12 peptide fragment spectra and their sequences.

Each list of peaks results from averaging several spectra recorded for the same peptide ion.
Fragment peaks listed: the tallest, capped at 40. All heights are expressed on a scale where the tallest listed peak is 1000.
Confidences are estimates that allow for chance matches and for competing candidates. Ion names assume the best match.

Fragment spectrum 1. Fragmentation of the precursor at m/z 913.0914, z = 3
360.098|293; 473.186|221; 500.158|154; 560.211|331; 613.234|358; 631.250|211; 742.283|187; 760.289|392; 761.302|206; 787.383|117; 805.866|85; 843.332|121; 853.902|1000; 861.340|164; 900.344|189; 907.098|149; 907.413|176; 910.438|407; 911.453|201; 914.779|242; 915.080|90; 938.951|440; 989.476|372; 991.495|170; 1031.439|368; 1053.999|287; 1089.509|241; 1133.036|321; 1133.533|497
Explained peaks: b3 = 360.098, b4 = 473.186, b5 = 560.211, b6-H2O = 613.234, b6 = 631.250, b7-H2O = 742.283, b7 = 760.289, b7 isotope = 761.302, b8-H2O = 843.332, y16++ = 853.902, b8 = 861.340, b9-H2O = 900.344, precursor-NH3+++ = 907.413, y9 = 910.438, y9 isotope = 911.453, y18++ = 938.951, y19++ = 989.476, b10 = 1031.439, y20++ = 1053.999, y21++ = 1089.509, y22++ = 1133.036, y22++ isotope = 1133.533
Suggested sequence: DDELSAETGIPGC[+57.0215]VFVHMSGFIGGNK
How sure: good, 90%
Molecular formula: C118H181N31O40S2

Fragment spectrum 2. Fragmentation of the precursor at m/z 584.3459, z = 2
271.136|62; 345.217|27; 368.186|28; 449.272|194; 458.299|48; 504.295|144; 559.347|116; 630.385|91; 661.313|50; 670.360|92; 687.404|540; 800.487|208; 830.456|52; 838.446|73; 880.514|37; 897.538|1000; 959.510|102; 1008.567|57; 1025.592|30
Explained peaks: b3 = 271.136, y3 = 345.217, b4 = 368.186, y9++ = 449.272, y4 = 458.299, y10-H2O++ = 504.295, y5 = 559.347, y6 = 630.385, y7 = 687.404, y8 = 800.487, y9-NH3 = 880.514, y9 = 897.538, y10-NH3 = 1008.567, y10 = 1025.592
Suggested sequence: AAQPIGATLIGR
How sure: firm, 99%
Molecular formula: C51H90N16O15

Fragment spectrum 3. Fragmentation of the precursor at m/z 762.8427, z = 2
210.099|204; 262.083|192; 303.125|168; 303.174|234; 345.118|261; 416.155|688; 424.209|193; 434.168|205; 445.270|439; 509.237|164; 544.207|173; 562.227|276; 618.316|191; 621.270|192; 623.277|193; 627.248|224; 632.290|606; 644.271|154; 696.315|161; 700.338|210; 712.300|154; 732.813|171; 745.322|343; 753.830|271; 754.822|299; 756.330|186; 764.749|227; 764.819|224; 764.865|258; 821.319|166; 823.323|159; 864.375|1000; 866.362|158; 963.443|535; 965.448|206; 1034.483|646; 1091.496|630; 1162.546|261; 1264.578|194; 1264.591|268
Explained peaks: b2 = 262.083, b3-H2O = 345.118, b4-H2O = 416.155, b4 = 434.168, y4 = 445.270, y10-NH3++ = 509.237, b6-H2O = 544.207, b6 = 562.227, y13-H2O++ = 623.277, y13++ = 632.290, precursor-H2O++ = 753.830, b8 = 821.319, y8 = 864.375, y9 = 963.443, y10 = 1034.483, y11 = 1091.496, y12 = 1162.546
Suggested sequence: C[+57.0215]TTAGAVC[+57.0215]SGDAINK
How sure: firm, 99%
Molecular formula: C59H101N19O24S2

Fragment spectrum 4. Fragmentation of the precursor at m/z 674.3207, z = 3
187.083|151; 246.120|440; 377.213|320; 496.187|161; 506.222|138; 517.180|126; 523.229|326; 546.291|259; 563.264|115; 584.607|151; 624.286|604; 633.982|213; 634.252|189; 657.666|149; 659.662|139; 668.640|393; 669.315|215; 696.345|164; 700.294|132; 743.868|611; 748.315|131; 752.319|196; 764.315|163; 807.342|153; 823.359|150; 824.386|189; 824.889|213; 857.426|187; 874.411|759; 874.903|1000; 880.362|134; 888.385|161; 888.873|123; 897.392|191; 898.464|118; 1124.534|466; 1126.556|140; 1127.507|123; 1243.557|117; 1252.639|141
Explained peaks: a2 = 246.120, y3 = 377.213, int(TC[+57.0215]PH) = 496.187, b4-H2O = 517.180, b11++ = 634.252, precursor-NH3+++ = 668.640, y13++ = 743.868, b13-H2O++ = 764.315, y7-NH3 = 824.386, y15++ = 874.411, y15++ isotope = 874.903, b7-NH3 = 880.362, b15++ = 888.385, b15++ isotope = 888.873, b7 = 897.392, y8 = 898.464, y10 = 1124.534, y11 = 1252.639
Suggested sequence: C[+57.0215]ITC[+57.0215]PHKPEGSMFVMVK
How sure: good, 90%
Molecular formula: C87H141N23O24S4

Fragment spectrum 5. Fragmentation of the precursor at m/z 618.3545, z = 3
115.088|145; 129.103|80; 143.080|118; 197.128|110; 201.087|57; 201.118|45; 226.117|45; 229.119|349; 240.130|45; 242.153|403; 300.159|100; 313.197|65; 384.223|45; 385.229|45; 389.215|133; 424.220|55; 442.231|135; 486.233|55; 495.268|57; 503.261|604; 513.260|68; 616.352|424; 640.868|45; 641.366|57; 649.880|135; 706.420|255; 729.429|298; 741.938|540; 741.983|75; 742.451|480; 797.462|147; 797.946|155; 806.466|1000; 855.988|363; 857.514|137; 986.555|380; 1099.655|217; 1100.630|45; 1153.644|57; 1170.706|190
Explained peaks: a2 = 115.088, b2 = 143.080, int(EA) = 201.087, int(VE) = 229.119, b3 = 242.153, y6-NH3++ = 300.159, int(ALQA) = 384.223, y4 = 389.215, b5-H2O = 424.220, b5 = 442.231, y5-NH3 = 486.233, y5 = 503.261, y6 = 616.352, y12-H2O++ = 640.868, y12-NH3++ = 641.366, y12++ = 649.880, y13++ = 706.420, y7 = 729.429, y14++ = 741.938, y14++ isotope = 742.451, y15-H2O++ = 797.462, y15-NH3++ = 797.946, y15++ = 806.466, y16++ = 855.988, y8 = 857.514, y9 = 986.555, y10 = 1099.655, y11-NH3 = 1153.644, y11 = 1170.706
Suggested sequence: AAVEALQAIEKLINKGAN
How sure: firm, 99%
Molecular formula: C81H141N23O26

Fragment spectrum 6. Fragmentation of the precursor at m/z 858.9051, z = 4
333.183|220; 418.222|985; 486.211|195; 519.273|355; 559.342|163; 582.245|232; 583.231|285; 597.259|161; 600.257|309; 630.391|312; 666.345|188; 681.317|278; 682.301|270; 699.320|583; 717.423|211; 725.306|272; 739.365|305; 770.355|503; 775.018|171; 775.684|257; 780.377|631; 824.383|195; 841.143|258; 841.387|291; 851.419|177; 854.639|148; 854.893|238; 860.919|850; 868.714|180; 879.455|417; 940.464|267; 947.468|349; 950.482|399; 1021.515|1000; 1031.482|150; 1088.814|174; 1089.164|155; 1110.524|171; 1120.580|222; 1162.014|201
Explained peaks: y3 = 333.183, y5 = 559.342, b7 = 597.259, y6 = 630.391, b21+++ = 699.320, y7 = 717.423, b14++ = 725.306, b24+++ = 775.018, y33++++ = 841.143, y33++++ isotope = 841.387, precursor-NH3++++ = 854.639, precursor-NH3++++ isotope = 854.893, y9 = 947.468, y30+++ = 1031.482, y32+++ = 1088.814, y32+++ isotope = 1089.164, y10 = 1110.524, b24++ = 1162.014
Suggested sequence: APDGGAQAEQMQHQPQHLGGGGGLYDDSALLASR
How sure: good, 90%
Molecular formula: C143H222N46O51S

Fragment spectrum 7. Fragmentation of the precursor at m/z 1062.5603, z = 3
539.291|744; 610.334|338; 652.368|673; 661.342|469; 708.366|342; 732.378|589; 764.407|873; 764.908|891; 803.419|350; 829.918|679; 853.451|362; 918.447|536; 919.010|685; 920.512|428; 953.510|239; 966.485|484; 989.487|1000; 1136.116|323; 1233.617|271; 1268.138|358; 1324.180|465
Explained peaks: b5 = 539.291, b6 = 652.368, y6 = 661.342, y7 = 732.378, b14++ = 764.407, b14++ isotope = 764.908, y8 = 803.419, y16++ = 829.918, y9 = 918.447, b17++ = 919.010, b18-H2O++ = 953.510, b9 = 966.485, y10 = 989.487, y25++ = 1324.180
Suggested sequence: APWAILAENPHTILPLVSC[+57.0215]IADAAASLQDK
How sure: good, 90%
Molecular formula: C143H229N37O43S

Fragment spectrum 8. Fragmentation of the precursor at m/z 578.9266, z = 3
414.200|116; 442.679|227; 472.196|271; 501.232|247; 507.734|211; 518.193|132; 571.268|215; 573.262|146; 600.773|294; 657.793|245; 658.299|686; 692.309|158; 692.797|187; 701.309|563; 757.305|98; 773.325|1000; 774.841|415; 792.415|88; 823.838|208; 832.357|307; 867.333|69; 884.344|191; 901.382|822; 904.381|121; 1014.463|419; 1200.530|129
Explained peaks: int(NWL) = 414.200, y7-NH3++ = 442.679, y3 = 472.196, int(SNWL) = 501.232, y8++ = 507.734, y4 = 571.268, y9++ = 600.773, y10++ = 657.793, y5 = 658.299, y11-H2O++ = 692.309, y11-NH3++ = 692.797, y11++ = 701.309, y6 = 773.325, y12++ = 774.841, y13-NH3++ = 823.838, y13++ = 832.357, y7 = 901.382, y8 = 1014.463, y9 = 1200.530
Suggested sequence: ADFSNWLQDSVC[+57.0215]HR
How sure: firm, 99%
Molecular formula: C74H107N23O24S

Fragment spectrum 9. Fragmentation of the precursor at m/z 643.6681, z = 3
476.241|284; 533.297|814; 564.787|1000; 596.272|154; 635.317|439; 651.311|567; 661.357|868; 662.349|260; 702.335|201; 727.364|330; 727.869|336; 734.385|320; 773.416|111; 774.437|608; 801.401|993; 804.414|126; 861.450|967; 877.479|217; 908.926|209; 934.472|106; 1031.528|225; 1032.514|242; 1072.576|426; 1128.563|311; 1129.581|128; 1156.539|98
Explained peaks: b4 = 476.241, y5 = 533.297, y10++ = 564.787, int(PPC[+57.0215]LQ) = 596.272, y6 = 661.357, y6 isotope = 662.349, b6 = 702.335, y13++ = 727.364, y13++ isotope = 727.869, a7 = 773.416, y7 = 774.437, b7 = 801.401, y8 = 934.472, y9 = 1031.528, y9 isotope = 1032.514, y10 = 1128.563, y10 isotope = 1129.581
Suggested sequence: ALYQPEVPPC[+57.0215]LQGTTVR
How sure: firm, 99%
Molecular formula: C85H137N23O26S

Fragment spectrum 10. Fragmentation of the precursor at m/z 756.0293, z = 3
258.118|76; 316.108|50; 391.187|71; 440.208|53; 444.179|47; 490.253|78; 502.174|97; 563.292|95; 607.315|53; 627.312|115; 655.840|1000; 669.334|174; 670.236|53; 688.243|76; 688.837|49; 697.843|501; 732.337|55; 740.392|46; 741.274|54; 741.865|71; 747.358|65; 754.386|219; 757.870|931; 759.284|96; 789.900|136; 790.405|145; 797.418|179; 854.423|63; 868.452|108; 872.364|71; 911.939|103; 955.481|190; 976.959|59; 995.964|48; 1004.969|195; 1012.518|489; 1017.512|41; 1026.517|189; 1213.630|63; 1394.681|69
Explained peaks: b2 = 258.118, int(DEA) = 316.108, y3 = 391.187, b4 = 444.179, y4 = 490.253, y11++ = 563.292, y5 = 627.312, y13++ = 669.334, b6-H2O = 670.236, b6 = 688.243, y14-H2O++ = 688.837, y14++ = 697.843, y21+++ = 732.337, y6 = 740.392, b7-H2O = 741.274, y15++ = 754.386, b7 = 759.284, y16++ = 789.900, y16++ isotope = 790.405, y7 = 797.418, y17++ = 854.423, y8 = 868.452, b8 = 872.364, y18++ = 911.939, y9 = 955.481, y20-H2O++ = 995.964, y20++ = 1004.969, y10 = 1026.517, y14 = 1394.681
Suggested sequence: AWGEDEAIGPDVASAGLHVSER
How sure: firm, 99%
Molecular formula: C97H148N28O35

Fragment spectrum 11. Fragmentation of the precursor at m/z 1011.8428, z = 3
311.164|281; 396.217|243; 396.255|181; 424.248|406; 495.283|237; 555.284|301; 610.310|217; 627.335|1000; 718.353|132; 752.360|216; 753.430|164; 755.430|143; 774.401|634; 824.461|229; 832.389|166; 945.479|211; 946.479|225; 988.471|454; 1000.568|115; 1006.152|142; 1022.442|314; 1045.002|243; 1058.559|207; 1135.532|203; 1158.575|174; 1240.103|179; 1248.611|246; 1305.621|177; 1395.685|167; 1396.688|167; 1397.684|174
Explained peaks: b4 = 311.164, a5 = 396.255, b5 = 424.248, b6 = 555.284, b7 = 718.353, y6 = 753.430, y7 = 824.461, b8 = 832.389, b9 = 945.479, b9 isotope = 946.479, y18++ = 988.471, precursor-NH3+++ = 1006.152, y19++ = 1045.002, b10 = 1058.559, y21++ = 1158.575, y22++ = 1240.103, y23++ = 1305.621, y25++ = 1397.684
Suggested sequence: APAAIMYNILGEDEGEAGFFLAHQLISR
How sure: good, 90%
Molecular formula: C137H209N35O41S

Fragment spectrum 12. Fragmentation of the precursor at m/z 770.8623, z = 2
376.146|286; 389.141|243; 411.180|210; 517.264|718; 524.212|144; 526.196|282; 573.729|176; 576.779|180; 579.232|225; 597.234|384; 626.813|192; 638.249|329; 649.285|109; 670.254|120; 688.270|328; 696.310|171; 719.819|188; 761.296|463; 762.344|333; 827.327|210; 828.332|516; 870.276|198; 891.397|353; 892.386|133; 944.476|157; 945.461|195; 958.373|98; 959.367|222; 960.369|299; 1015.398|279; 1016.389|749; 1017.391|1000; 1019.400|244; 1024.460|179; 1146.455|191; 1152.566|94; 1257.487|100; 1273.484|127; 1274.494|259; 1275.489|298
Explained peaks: b3 = 389.141, y5 = 517.264, b4 = 526.196, y11++ = 576.779, b5-H2O = 579.232, b5 = 597.234, b6 = 696.310, precursor-NH3++ = 762.344, b8-H2O = 891.397, b8-NH3 = 892.386, y9 = 944.476, b9 = 1024.460, y11 = 1152.566
Suggested sequence: C[+57.0215]EVHAVNVDPSGTR
How sure: good, 90%
Molecular formula: C62H101N21O23S

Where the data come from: Sample source (organism): Zea mays. Ion dissociation was performed by CID.